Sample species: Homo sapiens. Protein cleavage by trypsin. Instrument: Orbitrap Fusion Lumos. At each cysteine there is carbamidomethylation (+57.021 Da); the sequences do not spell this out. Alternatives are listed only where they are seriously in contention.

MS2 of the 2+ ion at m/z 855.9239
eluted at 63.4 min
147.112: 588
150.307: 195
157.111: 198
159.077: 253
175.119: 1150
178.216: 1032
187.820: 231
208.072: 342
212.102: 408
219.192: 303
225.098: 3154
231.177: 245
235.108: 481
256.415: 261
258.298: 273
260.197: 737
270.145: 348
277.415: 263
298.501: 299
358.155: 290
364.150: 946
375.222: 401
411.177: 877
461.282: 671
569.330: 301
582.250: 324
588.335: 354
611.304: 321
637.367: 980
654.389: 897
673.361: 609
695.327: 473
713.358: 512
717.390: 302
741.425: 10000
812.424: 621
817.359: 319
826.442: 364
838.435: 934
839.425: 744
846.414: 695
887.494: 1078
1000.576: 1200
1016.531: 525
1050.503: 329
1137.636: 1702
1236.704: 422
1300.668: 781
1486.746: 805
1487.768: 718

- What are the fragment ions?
  y1 +K 147.112, y2 +L 260.197, y3 +D 375.222, y5 +NV 588.335, y6 +E 717.390, y7 +E 846.414, y9 +AV 1016.531, y12 +GNI 1300.668, y13 +W 1486.746, y14(2+) +H 812.424, b2 +SH 225.098, b3 +W 411.177, b5 +GN 582.250, b6 +I 695.327

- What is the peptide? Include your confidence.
  SHWGNIAVEENVDLK - 0.99

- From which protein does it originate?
  Dolichyl-diphosphooligosaccharide--protein glycosyltransferase subunit 1 (RPN1, P04843), residues 237 to 251.